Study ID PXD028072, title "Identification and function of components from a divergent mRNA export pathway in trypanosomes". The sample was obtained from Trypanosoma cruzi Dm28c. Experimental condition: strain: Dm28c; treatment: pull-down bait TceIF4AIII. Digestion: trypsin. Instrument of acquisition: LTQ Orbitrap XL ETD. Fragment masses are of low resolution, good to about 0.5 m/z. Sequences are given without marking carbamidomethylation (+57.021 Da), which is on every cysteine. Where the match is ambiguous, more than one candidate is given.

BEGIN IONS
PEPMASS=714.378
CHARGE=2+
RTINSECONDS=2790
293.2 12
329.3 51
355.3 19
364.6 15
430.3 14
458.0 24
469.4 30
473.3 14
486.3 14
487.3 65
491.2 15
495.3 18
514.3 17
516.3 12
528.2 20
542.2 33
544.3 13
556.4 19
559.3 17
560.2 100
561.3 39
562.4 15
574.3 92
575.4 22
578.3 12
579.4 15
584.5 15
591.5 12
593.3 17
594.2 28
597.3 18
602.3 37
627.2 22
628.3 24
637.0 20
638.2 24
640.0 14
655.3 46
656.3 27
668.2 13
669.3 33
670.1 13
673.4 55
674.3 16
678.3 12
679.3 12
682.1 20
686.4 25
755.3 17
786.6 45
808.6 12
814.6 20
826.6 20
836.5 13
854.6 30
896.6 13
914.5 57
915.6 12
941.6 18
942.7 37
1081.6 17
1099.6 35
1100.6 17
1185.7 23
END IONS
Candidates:
#1 [Formyl]-LESGVQIVSGTPGR (60%)
#2 LES[Formyl]GVQIVSGTPGR (25%)
Taxon: Trypanosoma cruzi
Peak annotations for the first candidate: 329.3: y3, 430.3: y4, 458.0: y9(2+), 486.3: a5, 487.3: y5, 514.3: b5, 574.3: y6, 575.4: y6 isotope, 579.4: y12(2+), 673.4: y7, 674.3: y7 isotope, 755.3: b7, 786.6: y8, 836.5: b8-H2O, 854.6: b8, 896.6: y9-H2O, 914.5: y9, 915.6: y9 isotope, 941.6: b9, 1081.6: b11-H2O, 1099.6: b11, 1100.6: b11 isotope